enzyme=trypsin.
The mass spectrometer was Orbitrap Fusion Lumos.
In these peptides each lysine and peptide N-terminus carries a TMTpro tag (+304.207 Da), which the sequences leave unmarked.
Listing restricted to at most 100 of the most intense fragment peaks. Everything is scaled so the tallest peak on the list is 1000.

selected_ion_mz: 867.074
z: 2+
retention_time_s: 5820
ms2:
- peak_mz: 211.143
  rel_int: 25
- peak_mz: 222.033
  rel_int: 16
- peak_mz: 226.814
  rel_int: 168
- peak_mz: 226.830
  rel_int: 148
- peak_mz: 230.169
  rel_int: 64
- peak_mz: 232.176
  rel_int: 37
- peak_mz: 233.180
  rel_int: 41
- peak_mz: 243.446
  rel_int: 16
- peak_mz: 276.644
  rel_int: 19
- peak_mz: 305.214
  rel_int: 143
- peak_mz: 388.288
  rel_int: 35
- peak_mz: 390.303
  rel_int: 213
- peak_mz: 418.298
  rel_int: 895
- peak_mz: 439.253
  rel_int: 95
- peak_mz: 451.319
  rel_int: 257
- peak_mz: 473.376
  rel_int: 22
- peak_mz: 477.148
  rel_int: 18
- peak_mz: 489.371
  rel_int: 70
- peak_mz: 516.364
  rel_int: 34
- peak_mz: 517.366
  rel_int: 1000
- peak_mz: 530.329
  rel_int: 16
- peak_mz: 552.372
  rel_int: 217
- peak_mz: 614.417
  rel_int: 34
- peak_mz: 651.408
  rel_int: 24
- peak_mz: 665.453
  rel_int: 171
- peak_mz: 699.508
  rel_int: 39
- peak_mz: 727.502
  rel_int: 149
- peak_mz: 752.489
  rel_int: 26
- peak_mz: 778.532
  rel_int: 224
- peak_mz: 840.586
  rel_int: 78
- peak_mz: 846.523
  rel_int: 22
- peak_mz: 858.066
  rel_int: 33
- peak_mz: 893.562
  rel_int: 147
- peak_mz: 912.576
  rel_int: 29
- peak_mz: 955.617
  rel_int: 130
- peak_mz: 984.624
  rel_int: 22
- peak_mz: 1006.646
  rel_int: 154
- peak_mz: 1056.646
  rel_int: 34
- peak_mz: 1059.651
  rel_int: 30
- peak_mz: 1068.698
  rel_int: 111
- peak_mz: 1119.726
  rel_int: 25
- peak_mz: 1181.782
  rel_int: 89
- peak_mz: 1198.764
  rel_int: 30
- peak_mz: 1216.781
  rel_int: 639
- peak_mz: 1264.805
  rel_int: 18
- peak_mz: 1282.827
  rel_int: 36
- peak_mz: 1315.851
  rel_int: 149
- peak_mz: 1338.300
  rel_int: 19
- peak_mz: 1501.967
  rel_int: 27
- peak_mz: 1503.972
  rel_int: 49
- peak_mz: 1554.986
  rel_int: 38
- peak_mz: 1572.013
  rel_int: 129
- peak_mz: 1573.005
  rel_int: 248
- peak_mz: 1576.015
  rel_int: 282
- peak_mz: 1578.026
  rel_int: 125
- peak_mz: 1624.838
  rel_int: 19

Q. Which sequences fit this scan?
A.
* IVPILDLLTK | 0.99

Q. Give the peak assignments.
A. PI internal (211.143), tag ion (305.214), a1+ (390.303), b1+ (418.298), PILD internal (439.253), y1+ (451.319), a2+ (489.371), b2+ (517.366), y2+ (552.372), b3+ (614.417), y3+ (665.453), a4+ (699.508), b4+ (727.502), y4+ (778.532), b5+ (840.586), parent-H2O++ (858.066), y5+ (893.562), b6+ (955.617), y6+ (1006.646), b7+ (1068.698), y7+ (1119.726), b8+ (1181.782), y8-H2O+ (1198.764), y8+ (1216.781), b9+ (1282.827), y9+ (1315.851)

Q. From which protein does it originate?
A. Glucokinase (glk, Q6MNM4), residues 104 to 113.

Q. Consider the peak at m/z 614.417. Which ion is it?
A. For m/z 614.417, the assignment is b3+: the first 3 residues (IVP), charge 1+.

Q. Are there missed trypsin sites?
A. Missed cleavages: none.